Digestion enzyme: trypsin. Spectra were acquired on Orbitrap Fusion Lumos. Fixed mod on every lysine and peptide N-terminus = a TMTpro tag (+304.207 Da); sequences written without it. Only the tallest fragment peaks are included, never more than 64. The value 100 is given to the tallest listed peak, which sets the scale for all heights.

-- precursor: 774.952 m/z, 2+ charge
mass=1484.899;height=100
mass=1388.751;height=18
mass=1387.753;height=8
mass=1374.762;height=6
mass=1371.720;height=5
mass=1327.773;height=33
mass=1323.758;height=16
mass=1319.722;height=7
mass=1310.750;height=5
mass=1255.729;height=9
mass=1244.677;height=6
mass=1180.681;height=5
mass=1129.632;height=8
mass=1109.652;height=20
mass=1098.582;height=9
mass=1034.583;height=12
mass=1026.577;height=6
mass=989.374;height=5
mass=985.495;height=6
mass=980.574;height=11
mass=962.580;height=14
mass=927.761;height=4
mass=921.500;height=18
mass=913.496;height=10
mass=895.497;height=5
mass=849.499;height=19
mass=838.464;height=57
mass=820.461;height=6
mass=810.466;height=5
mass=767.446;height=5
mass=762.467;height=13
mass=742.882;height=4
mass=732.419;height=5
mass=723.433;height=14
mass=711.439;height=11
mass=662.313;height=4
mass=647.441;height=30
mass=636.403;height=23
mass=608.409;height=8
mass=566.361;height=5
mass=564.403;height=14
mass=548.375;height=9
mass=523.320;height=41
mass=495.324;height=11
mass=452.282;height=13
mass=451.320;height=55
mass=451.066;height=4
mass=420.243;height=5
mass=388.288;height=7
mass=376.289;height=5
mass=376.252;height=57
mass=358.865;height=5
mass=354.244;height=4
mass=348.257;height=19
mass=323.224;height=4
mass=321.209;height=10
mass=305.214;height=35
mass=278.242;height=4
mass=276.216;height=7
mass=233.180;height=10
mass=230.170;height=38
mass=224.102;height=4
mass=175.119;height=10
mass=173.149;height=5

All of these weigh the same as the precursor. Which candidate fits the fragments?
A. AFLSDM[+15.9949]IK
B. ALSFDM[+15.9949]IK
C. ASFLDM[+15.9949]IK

AFLSDM[+15.9949]IK, labeled A.

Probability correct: 0.99
Fragment matches: 376.25 = b1 | 838.46 = b5 | 451.32 = y1 | 523.32 = b2 | 305.21 = whole tag | 647.44 = y3-64 | 636.40 = b3 | 1109.65 = y7-64 | 348.26 = a1 | 849.50 = y5-64 | 921.50 = b6-64 | 962.58 = y6-64 | 564.40 = y2 | 723.43 = b4 | 762.47 = y4-64 | 1034.58 = b7-64 | 495.32 = a2 | 711.44 = y3 | 913.50 = y5 | 1098.58 = b7 | 608.41 = a3 | 985.50 = b6 | 1026.58 = y6 | 810.47 = a5